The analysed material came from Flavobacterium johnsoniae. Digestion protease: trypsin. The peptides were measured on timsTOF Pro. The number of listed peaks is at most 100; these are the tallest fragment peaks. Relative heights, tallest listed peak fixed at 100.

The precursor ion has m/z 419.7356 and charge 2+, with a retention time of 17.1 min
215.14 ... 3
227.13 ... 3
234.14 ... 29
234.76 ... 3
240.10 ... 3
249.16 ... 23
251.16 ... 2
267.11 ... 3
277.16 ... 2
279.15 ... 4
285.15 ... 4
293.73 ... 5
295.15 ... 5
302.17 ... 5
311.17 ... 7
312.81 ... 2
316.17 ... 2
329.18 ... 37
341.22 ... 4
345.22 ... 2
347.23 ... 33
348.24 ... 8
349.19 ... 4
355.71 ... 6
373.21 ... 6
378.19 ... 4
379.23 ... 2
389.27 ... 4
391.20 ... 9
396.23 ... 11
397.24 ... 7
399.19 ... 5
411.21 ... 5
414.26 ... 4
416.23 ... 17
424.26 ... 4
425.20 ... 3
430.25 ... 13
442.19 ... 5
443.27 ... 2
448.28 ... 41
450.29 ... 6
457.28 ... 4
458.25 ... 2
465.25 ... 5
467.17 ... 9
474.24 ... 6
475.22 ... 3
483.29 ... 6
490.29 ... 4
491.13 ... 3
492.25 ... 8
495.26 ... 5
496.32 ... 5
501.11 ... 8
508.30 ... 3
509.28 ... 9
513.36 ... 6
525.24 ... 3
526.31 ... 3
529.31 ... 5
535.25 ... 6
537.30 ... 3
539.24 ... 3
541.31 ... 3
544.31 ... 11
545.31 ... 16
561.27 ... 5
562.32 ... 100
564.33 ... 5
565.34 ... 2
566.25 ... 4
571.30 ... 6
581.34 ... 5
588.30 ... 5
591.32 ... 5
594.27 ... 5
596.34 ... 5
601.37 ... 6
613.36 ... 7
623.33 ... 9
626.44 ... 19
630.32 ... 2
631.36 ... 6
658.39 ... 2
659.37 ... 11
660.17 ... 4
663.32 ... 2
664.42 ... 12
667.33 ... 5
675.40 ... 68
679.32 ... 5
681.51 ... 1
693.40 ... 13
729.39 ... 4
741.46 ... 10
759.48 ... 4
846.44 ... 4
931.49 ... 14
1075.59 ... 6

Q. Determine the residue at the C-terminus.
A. K, lysine.

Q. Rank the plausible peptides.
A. YLNTISK (99%)

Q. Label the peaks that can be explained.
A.
562.32: y5
675.40: y6
448.28: y4
329.18: internal LNT
347.23: y3
234.14: y2
249.16: a2
544.31: y5-H2O
391.20: b3
492.25: b4
474.24: b4-H2O
302.17: internal TIS
588.30: b5-NH3
475.22: b4-NH3
277.16: b2
658.39: y6-NH3